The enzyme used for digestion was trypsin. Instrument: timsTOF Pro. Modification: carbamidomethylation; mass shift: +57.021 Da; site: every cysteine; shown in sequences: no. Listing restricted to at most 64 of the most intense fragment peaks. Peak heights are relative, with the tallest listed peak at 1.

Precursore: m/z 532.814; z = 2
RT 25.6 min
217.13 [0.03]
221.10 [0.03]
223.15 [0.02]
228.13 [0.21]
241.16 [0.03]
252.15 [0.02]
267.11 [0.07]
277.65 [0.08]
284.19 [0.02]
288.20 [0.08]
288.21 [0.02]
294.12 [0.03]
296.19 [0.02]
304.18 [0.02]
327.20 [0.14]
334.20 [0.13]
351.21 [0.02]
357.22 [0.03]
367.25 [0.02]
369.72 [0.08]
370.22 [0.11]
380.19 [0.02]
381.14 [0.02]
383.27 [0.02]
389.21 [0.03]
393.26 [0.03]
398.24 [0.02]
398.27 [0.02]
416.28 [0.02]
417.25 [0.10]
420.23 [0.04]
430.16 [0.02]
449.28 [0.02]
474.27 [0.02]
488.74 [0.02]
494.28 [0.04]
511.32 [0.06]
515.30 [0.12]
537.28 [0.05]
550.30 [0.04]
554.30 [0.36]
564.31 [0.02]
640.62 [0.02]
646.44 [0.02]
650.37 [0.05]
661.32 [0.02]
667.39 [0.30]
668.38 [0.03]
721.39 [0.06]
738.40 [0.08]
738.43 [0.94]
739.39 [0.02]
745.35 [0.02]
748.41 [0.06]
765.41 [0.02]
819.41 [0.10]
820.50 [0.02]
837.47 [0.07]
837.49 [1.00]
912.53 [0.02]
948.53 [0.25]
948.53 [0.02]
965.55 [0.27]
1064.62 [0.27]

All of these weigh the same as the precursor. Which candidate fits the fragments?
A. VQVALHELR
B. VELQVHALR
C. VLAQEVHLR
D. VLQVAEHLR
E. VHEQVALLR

The answer is A. Matches among the b and y ions: 15 for A, 3 for B, 4 for C, 6 for D and 3 for E.

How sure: 99%
Labelled peaks:
* 228.13 = b2
* 277.65 = y4²⁺
* 284.19 = internal VAL
* 288.20 = y2
* 327.20 = b3
* 334.20 = y5²⁺
* 369.72 = y6²⁺
* 380.19 = internal LHE
* 389.21 = b7²⁺
* 398.24 = b4
* 417.25 = y3
* 474.27 = y8-H2O²⁺
* 511.32 = b5
* 537.28 = y4-NH3
* 554.30 = y4
* 650.37 = y5-NH3
* 667.39 = y5
* 721.39 = y6-NH3
* 738.43 = y6
* 837.49 = y7
* 948.53 = y8-NH3
* 965.55 = y8
* 1064.62 = precursor